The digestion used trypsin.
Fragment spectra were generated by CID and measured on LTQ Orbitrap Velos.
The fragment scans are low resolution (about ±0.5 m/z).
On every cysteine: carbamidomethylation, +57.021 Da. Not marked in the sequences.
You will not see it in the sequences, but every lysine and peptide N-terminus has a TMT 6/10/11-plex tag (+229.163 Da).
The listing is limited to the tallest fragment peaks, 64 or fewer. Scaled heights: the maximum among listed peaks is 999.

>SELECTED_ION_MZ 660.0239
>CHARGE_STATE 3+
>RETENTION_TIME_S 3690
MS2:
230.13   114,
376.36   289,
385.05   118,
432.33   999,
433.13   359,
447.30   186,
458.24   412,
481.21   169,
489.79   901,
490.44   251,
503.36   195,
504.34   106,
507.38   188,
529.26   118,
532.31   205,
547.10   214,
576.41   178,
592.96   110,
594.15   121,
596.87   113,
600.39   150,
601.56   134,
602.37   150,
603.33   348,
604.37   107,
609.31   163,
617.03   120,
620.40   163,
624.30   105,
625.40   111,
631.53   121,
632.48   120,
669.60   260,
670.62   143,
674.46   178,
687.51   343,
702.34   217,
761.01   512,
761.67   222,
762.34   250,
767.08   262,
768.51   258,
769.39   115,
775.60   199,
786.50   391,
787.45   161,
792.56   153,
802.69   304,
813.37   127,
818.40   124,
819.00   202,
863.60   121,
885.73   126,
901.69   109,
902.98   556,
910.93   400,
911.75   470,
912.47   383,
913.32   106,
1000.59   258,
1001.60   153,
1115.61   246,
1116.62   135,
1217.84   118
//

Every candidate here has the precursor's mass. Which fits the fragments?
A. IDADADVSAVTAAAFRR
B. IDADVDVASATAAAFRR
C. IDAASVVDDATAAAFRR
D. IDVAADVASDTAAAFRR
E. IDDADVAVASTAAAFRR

Candidate C. Looking at matched b and y ions, we get 7 for A, 9 for B, 17 for C, 6 for D and 5 for E.

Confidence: 99%
Fragment ions: 432.33 = y8++, 489.79 = y9++, 761.01 = y15++, 458.24 = b2, 786.50 = b6, 603.33 = y5-NH3, 687.51 = b5, 768.51 = b6-H2O, 1000.59 = b8, 1115.61 = b9, 532.31 = y4-NH3, 620.40 = y5, 787.45 = b6 isotope, 792.56 = y7, 1001.60 = b8 isotope, 602.37 = y5-H2O, 600.39 = b4, 1116.62 = b9 isotope, 818.40 = y16++, 594.15 = b10++, 863.60 = y8, 529.26 = b3, 769.39 = b6-H2O isotope, 596.87 = y11++, 604.37 = y5-NH3 isotope